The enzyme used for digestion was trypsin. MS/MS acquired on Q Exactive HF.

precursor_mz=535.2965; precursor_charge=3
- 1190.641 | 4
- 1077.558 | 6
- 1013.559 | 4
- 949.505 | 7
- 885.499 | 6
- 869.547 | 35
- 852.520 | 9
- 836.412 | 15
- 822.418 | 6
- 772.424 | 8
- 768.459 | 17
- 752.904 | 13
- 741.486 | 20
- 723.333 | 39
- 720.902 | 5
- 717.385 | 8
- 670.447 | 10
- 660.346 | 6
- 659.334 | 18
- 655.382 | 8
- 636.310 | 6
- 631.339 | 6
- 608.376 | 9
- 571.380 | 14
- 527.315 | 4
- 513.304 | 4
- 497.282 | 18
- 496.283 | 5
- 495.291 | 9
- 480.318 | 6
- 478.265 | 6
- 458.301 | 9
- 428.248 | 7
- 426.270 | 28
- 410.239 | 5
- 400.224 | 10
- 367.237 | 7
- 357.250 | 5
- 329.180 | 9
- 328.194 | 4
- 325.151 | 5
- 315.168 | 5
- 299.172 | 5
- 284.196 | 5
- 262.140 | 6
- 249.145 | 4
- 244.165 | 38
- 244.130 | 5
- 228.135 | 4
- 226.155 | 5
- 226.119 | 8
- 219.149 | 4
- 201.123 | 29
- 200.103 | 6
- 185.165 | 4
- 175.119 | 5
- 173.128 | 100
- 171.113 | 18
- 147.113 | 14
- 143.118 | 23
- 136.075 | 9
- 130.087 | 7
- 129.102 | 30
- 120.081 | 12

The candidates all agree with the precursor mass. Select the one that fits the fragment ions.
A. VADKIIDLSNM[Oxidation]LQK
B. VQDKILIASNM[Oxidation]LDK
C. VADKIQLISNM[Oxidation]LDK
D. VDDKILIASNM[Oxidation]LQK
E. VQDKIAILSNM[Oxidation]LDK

C
b and y ions matched to peaks: 7 for A, 6 for B, 15 for C, 2 for D and 11 for E.

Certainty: 0.99
Labelled peaks:
ion	m/z
y1	147.113
y2	262.140
y5	636.310
y6	723.333
y7	836.412
y8	949.505
y9	1077.558
y10	1190.641
y12(2+)	717.385
y13(2+)	752.904
b2	171.113
b5	527.315
b6	655.382
b6(2+)	328.194
b7	768.459
y1-H2O	129.102
y1-NH3	130.087
y2-H2O	244.130
y6-CH4SO	659.334
y7-CH4SO	772.424
y8-CH4SO	885.499
y9-CH4SO	1013.559
y13-CH4SO(2+)	720.902
a2	143.118
internal ADK	315.168
internal ADKI	428.248
Likely co-fragmented peptide: TVQAVLTIPK [z=2] - b2 201.123, y2 244.165, b3 329.180, y3 357.250, y5 571.380, y6 670.447, y7 741.486, y8 869.547